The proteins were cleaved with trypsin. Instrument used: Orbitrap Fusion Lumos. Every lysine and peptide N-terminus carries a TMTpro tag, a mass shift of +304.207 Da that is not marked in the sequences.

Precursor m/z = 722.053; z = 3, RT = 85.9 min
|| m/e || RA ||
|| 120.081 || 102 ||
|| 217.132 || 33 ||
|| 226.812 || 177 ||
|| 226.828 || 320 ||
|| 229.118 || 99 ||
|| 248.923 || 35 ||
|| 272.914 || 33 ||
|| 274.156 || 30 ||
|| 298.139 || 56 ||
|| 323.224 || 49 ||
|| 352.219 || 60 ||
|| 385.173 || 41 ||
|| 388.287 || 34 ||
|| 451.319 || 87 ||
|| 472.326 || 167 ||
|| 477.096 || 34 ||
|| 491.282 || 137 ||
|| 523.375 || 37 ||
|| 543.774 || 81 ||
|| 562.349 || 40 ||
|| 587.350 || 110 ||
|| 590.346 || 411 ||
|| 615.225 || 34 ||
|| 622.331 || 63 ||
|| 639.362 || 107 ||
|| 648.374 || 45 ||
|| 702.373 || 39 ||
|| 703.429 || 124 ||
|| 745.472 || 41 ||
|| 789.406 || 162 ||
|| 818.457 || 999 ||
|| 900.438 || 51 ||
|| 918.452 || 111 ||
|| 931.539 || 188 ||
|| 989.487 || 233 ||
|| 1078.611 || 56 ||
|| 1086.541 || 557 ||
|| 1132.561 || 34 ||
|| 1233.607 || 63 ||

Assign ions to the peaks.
{"y4": 472.326, "y5": 587.350, "y6": 702.373, "y7": 789.406, "y8": 918.452, "y9": 989.487, "y10": 1086.541, "y10^2": 543.774, "y11": 1233.607, "b2": 491.282, "b3": 590.346, "b4": 703.429, "b5": 818.457, "b6": 931.539, "b7": 1078.611, "y8-H2O": 900.438, "a3": 562.349, "internal-EV": 229.118, "internal-PAE": 298.139, "internal-PAES": 385.173, "internal-PAESDD": 615.225, "immonium F": 120.081}

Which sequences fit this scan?
GEVIDIFPAESDDIALR - very strong

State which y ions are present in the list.
y4, y5, y6, y7, y8, y9, y10 and y11.

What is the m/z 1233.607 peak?
Peak m/z 1233.607 -> y11: the last 11 residues (FPAESDDIALR), charge 1+.

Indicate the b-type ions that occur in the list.
b2, b3, b4, b5, b6 and b7.